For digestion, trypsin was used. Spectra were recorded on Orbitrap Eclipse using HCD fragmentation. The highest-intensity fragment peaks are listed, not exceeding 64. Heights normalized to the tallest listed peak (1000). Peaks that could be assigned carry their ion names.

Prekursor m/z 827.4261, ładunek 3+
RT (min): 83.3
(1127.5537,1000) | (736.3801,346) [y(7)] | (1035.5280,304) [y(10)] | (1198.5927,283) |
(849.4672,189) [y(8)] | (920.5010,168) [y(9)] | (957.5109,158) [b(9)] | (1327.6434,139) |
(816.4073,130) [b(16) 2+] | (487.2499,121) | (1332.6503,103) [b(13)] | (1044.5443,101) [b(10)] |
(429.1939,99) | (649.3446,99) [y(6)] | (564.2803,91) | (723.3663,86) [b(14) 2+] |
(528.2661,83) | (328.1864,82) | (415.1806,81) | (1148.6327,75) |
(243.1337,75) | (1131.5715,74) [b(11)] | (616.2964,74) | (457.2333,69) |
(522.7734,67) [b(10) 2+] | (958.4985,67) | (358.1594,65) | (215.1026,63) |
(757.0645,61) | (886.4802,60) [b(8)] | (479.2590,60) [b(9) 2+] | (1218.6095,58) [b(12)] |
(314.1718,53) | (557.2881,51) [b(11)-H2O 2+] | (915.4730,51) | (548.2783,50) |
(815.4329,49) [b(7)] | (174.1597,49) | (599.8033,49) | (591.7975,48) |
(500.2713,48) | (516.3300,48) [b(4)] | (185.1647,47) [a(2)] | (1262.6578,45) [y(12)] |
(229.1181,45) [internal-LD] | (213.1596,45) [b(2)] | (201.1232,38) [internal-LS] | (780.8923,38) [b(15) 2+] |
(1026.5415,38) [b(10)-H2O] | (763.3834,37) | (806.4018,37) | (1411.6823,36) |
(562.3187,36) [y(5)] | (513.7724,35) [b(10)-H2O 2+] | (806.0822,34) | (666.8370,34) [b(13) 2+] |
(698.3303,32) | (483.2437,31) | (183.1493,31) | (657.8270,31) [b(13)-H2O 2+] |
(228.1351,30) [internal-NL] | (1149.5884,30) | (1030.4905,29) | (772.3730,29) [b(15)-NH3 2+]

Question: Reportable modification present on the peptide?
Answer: Modifications to report: none.

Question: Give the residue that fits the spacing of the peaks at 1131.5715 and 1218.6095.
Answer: Gap of 87.0380 observed, consistent with residue mass 87.0320 for serine (S).

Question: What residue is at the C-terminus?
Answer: Lysine, written K.

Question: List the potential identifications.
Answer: VLFRPSDAASSSNLDALSSNTSLK 99%
Probable second peptide in the scan: VDIEAPDVSIEGPEGK (2+), giving b(2) 215.10, b(3) 328.19, y(5) 487.25, b(5) 528.27, y(6) 616.30, y(9) 915.47, y(11) 1127.55, y(12) 1198.59